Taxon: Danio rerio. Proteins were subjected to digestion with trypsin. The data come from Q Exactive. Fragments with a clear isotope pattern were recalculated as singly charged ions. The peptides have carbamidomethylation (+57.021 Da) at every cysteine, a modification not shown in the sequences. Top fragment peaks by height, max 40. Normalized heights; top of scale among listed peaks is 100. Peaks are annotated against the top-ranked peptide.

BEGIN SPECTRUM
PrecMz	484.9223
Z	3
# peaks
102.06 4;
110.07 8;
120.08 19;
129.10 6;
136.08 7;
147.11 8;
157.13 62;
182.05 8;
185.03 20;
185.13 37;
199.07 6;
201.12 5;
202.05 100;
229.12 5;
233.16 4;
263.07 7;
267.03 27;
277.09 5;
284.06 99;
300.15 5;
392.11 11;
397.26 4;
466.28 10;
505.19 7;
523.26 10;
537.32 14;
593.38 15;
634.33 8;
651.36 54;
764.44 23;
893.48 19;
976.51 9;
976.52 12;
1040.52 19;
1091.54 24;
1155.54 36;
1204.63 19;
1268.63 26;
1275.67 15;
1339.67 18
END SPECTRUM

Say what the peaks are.
157.13 = a2 | 651.36 = y5 | 185.13 = b2 | 1155.54 = y9 | 1268.63 = y10 | 1091.54 = y9-CH4SO | 764.44 = y6 | 893.48 = y7 | 1040.52 = y8 | 1204.63 = y10-CH4SO | 1339.67 = y11 | 1275.67 = y11-CH4SO | 537.32 = y4 | 976.52 = y8-CH4SO | 392.11 = internal DM[Oxidation]E | 466.28 = y3 | 634.33 = y5-NH3 | 147.11 = y1 | 136.08 = imm Y | 263.07 = internal DM[Oxidation] | 129.10 = y1-H2O | 201.12 = internal LD-CO | 300.15 = internal ALD | 277.09 = internal M[Oxidation]E | 229.12 = internal LD | 102.06 = imm E

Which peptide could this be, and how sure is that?
LALDM[Oxidation]EINAYRK (confidence 0.99)